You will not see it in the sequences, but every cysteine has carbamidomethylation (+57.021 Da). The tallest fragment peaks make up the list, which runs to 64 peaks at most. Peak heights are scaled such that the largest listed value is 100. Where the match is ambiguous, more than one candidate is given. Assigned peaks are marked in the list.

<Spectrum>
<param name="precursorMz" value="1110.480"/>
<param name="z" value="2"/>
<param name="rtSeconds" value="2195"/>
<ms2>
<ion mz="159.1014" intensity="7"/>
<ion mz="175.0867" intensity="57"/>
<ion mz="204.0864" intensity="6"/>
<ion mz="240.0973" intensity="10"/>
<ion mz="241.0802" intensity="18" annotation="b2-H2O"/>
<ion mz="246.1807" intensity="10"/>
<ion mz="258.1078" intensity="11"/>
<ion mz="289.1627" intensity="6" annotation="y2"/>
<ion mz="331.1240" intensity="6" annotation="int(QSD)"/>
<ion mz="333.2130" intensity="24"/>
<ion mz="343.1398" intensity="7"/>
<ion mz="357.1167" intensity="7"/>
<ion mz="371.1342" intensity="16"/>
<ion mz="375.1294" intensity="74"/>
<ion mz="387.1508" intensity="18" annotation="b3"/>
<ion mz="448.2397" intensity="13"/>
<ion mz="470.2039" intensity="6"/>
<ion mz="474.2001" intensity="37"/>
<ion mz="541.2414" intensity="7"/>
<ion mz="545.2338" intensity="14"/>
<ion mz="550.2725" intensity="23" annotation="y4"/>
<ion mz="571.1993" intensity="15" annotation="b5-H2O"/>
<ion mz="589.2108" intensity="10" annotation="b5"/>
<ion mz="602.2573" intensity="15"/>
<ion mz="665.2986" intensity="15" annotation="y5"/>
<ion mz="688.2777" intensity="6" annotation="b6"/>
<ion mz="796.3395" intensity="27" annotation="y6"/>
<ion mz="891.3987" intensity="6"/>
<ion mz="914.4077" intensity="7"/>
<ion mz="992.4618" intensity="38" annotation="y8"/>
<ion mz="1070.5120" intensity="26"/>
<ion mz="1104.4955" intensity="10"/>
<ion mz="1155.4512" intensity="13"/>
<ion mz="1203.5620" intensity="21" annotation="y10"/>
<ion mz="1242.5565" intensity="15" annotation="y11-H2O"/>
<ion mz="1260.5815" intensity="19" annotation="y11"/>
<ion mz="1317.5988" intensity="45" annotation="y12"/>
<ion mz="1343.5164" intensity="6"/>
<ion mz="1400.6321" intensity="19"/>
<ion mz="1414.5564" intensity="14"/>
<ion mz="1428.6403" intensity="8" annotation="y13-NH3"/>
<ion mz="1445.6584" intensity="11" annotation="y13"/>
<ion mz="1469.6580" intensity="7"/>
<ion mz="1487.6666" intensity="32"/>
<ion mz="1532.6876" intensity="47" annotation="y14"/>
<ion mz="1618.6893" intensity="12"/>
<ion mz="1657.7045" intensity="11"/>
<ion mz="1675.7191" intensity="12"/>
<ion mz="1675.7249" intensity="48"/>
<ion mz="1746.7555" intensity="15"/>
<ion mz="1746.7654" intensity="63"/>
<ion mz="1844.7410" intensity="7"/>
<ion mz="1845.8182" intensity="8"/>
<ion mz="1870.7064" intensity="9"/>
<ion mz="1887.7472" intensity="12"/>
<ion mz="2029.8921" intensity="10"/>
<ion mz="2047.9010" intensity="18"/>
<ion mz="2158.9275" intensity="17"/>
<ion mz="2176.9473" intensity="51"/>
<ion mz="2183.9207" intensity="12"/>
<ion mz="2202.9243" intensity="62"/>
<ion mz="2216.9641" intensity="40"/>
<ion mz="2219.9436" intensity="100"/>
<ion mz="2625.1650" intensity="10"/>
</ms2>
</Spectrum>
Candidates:
* (+42.01)-SEQSDVSQGGPNPVMDNFNR (firm)
Formula: C90H138N28O36S; Monoisotopic mass: 2218.9549 Da; Share of listed intensity explained: 26%; Cleavages seen: 12 of 19; Residues whose order the peaks leave open: S1-Q3, S4-D5, P11-N12, P13-V14, N17-F18, N19-R20

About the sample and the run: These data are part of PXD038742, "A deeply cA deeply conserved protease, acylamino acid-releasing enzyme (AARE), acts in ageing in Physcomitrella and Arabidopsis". Recorded for this sample: organism: Physcomitrella patens. Protein cleavage by trypsin. Instrument = Q Exactive.